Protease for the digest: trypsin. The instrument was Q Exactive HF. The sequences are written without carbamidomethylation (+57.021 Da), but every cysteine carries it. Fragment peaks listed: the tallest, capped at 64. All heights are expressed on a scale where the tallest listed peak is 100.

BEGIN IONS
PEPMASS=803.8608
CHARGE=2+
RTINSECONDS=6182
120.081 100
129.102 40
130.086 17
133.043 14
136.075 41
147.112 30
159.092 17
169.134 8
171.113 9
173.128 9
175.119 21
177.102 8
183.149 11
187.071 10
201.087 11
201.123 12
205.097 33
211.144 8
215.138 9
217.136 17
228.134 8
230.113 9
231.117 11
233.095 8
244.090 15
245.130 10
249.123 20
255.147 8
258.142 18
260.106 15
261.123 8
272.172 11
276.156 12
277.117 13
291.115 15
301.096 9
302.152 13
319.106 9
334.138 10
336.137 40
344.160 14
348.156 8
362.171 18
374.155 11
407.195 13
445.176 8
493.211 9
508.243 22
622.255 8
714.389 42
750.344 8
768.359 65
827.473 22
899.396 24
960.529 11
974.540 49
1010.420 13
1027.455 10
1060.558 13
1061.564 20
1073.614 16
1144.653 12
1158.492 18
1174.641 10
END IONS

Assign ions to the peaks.
147.112,y1
276.156,y2
407.195,y3
508.243,y4
768.359,y6
899.396,y7
1027.455,y8
1158.492,y9
205.097,b2
336.137,b3
129.102,y1-H2O
130.086,y1-NH3
258.142,y2-H2O
750.344,y6-H2O
1010.420,y8-NH3
177.102,a2
217.136,int(ML-CO)
233.095,int(TM)
245.130,int(ML)
260.106,int(MQ)
261.123,int(PY)
302.152,int(GML)
344.160,int(PYT-H2O)
362.171,int(PYT)
493.211,int(MPYT)
622.255,int(PYTME)
120.081,immonium F
136.075,immonium Y

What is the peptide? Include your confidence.
FGMLMQMPYTMEK
Posterior probability: 99%